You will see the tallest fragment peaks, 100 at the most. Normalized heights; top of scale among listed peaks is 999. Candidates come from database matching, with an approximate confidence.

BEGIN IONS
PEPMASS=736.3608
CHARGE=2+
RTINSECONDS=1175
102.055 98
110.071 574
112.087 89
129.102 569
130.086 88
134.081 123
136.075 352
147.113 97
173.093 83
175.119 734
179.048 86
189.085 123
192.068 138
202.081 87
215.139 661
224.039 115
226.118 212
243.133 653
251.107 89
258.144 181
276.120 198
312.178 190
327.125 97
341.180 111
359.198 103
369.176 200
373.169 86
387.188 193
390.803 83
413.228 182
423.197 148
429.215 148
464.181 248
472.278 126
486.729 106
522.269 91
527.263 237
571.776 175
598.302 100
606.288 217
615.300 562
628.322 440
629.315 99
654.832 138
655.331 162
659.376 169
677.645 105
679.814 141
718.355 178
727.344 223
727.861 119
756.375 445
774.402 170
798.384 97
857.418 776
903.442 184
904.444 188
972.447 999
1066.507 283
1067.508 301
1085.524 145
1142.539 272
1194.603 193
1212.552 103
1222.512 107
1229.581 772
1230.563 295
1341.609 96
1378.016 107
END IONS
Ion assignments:
Imm-E	102.06
Imm-H	110.07
Imm-R-NH3	112.09
y1	175.12
a2	215.14
b2	243.13
int. SGL	258.14
y2	312.18
b4-H2O	369.18
int. SGLD	373.17
b4	387.19
y3	413.23
y7++	429.22
y8++	486.73
y4	527.26
y10++	571.78
y11-H2O++	606.29
b6	615.30
y5	628.32
y12++	679.81
parent-H2O++	727.34
parent-NH3++	727.86
y6	756.38
y7	857.42
y8	972.45
y9-H2O	1067.51
y9	1085.52
y10	1142.54
y11-NH3	1212.55
y11	1229.58
y12-NH3	1341.61
Plausible peptides:
1. LESGLDTQTNTHR, very strong
Chemical formula: C59H98N20O24 | Precursor error: +0.5 ppm | Matched intensity: 63% | Bond coverage: 12 of 12 | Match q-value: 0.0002 | Observed mass: 1470.707 Da

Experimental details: Digested with trypsin. The data come from Q Exactive HF.